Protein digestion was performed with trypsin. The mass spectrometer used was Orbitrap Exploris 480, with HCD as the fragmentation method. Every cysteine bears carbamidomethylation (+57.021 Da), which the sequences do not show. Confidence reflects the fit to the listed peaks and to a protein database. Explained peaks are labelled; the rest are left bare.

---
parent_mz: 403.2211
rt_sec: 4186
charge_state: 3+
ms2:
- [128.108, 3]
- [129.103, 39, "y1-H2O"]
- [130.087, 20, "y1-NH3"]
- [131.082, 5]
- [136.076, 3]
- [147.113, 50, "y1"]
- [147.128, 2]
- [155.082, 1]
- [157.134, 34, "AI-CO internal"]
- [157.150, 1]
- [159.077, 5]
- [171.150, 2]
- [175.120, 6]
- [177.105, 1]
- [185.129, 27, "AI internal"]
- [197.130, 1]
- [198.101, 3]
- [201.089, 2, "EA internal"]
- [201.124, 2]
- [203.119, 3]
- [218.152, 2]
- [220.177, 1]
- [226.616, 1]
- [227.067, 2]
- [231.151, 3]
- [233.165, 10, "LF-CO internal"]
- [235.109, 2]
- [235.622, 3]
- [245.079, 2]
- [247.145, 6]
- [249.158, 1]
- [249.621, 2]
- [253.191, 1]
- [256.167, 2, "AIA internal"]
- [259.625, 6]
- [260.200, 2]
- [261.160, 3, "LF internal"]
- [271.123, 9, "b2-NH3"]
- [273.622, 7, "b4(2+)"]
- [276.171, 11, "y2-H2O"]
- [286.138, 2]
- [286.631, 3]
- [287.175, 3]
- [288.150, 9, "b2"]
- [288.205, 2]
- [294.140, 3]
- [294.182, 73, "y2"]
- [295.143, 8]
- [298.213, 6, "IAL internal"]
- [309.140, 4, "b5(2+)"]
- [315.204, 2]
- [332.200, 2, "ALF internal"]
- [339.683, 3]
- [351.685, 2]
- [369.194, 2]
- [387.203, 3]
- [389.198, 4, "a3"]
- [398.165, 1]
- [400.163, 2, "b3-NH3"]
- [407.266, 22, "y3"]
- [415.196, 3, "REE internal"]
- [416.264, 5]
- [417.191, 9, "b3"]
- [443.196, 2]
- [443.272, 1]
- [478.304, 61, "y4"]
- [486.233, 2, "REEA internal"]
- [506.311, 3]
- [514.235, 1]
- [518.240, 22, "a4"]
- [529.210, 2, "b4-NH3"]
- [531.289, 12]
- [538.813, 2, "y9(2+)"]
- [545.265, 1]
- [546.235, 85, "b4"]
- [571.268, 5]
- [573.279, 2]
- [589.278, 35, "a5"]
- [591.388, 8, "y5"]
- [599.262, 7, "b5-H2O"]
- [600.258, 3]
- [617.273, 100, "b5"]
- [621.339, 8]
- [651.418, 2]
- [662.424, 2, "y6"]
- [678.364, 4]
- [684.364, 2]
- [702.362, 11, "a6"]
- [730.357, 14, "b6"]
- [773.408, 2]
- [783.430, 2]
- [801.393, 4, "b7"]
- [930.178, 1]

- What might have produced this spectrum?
  MREEAIALFK [near certain]

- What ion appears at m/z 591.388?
  m/z 591.388 is identified as y5, representing the last 5 residues (IALFK), charge 1+.

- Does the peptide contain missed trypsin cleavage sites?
  The sequence shows 1: after R2.

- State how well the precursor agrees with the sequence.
  Error in ppm: -1.3 (calculated m/z 403.2216).